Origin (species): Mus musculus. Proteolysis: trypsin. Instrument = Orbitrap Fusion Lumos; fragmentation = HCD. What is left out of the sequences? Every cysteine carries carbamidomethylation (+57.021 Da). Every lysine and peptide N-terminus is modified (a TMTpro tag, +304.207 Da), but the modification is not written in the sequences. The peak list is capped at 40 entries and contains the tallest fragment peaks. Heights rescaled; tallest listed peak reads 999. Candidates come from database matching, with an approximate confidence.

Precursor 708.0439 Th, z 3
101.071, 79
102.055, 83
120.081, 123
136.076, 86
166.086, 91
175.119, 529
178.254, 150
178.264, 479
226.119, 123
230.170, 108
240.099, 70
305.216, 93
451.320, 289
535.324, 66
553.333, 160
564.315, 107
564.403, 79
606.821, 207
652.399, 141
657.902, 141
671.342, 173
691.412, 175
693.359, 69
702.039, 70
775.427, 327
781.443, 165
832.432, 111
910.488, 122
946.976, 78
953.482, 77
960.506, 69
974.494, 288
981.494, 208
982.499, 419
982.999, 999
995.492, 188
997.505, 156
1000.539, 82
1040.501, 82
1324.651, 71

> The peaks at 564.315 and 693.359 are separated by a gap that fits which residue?
The spacing comes out at 129.044. That corresponds to glutamate (E), residue mass 129.043.

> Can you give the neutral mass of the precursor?
2121.110 Da [(m/z − 1.00728) × 3].

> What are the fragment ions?
y1 (175.119), y4 (564.315), y5 (693.359), y9^2 (606.821), y10^2 (671.342), b2 (553.333), b3 (652.399), b4 (781.443), b5 (910.488), b6 (997.505), b13^2 (974.494), y6-NH3 (832.432), y7-NH3 (995.492), y10-NH3 (1324.651), b2-H2O (535.324), precursor-H2O^3 (702.039), Imm-E (102.055), Imm-F (120.081), Imm-Y (136.076), tag ion (305.216)

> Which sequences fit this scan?
TFVEESIYREFLER, 99%

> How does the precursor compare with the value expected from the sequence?
Compared with the calculated m/z (708.0428), the error amounts to +1.5 ppm.

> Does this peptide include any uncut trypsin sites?
Yes; the enzyme missed 1, after R9.

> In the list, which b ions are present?
b2, b3, b4, b5, b6 and b13.